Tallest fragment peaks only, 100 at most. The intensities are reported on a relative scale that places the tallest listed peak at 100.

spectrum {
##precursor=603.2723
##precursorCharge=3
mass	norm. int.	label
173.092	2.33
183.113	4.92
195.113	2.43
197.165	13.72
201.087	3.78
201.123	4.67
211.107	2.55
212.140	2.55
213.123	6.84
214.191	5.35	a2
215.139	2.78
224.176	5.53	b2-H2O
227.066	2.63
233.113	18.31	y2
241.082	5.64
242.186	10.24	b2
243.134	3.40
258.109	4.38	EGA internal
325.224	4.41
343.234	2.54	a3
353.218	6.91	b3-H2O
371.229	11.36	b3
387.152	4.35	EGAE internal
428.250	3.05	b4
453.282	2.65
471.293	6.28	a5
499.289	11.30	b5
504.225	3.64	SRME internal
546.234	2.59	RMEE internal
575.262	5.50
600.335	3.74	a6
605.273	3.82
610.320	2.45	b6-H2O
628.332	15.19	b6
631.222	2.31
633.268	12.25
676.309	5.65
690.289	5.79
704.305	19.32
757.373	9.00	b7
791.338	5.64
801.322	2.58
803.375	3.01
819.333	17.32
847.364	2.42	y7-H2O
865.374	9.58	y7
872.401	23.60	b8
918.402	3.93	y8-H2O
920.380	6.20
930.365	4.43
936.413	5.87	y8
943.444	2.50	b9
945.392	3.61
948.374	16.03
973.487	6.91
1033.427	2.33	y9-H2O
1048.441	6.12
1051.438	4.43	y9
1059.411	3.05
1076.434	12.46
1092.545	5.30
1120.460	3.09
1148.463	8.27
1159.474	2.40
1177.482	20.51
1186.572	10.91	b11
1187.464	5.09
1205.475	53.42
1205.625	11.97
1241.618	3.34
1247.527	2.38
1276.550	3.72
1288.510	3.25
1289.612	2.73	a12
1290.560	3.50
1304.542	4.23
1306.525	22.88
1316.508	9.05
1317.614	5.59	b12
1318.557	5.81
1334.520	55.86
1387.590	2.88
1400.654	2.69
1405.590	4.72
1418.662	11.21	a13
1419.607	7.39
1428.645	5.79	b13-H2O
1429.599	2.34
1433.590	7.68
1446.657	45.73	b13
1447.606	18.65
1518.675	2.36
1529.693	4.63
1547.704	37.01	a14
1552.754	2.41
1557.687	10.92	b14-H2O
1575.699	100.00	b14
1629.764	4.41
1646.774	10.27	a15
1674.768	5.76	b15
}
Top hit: KIEGAEEDASRMEEVD (confidence 0.99)
PTMs: none
Elemental formula: C72H118N20O32S
Theoretical neutral mass: 1806.7942 Da
Mass error: +0.5 ppm
Intensity explained: 46%
Backbone bonds with an ion: 13 of 15
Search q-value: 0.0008
From protein: Heat shock protein 90 (hsp-90, Q18688)
Taxon: Caenorhabditis elegans
Order not shown by the fragments: K1-I2, S10-R11

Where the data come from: The sample derives from Caenorhabditis elegans. Conditions of this sample: strain: syp-4::ha(ie29); gfp::cosa-1(meIs8); genotype: HA-tagged SYP-4, GFP-tagged COSA-1; material: meiotic nuclei from germline; time: young adult (48 hours after L1); medium: peptone-enriched nematode growth medium with E. coli OP50; treatment: bait: anti-HA antibody (SYP-4::HA); extract: anti-HA immunoprecipitation, in-gel digestion. Proteins were cut into peptides with chymotrypsin.